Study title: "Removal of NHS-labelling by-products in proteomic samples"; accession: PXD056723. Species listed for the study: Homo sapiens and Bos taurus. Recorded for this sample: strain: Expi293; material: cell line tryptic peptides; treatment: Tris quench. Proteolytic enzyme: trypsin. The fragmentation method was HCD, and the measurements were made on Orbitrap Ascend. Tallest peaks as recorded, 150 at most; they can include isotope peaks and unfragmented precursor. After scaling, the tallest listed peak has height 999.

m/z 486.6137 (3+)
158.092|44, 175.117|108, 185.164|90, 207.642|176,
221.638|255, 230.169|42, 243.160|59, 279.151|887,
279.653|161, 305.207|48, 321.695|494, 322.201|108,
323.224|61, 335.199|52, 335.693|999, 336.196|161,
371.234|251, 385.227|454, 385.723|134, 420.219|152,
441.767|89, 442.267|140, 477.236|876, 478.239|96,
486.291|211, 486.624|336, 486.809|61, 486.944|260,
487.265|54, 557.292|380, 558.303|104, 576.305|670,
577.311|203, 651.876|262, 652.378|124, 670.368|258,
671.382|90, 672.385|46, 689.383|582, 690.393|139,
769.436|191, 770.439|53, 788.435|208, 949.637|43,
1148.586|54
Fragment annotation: {"175.117": "y1 +R", "420.219": "y4 +GST", "477.236": "y5 +G", "576.305": "y6 +V", "689.383": "y7 +L", "442.267": "b1 +(tmtpro)-H", "221.638": "b1^2", "557.292": "b2 +D", "279.151": "b2^2", "335.693": "b3^2 +I", "769.436": "b4 +V", "385.227": "b4^2", "441.767": "b5^2 +L", "158.092": "y1-NH3", "671.382": "y7-H2O", "385.723": "y8-H2O^2", "279.653": "b2^2 13C", "336.196": "b3^2 13C", "478.239": "y5 13C", "577.311": "y6 13C", "672.385": "y7-H2O 13C", "690.393": "y7 13C", "770.439": "b4 13C"}
Call: (tmtpro)-HDIVLVGGSTR (uncertain) or (tmtpro)-HDLVLVGGSTR (uncertain)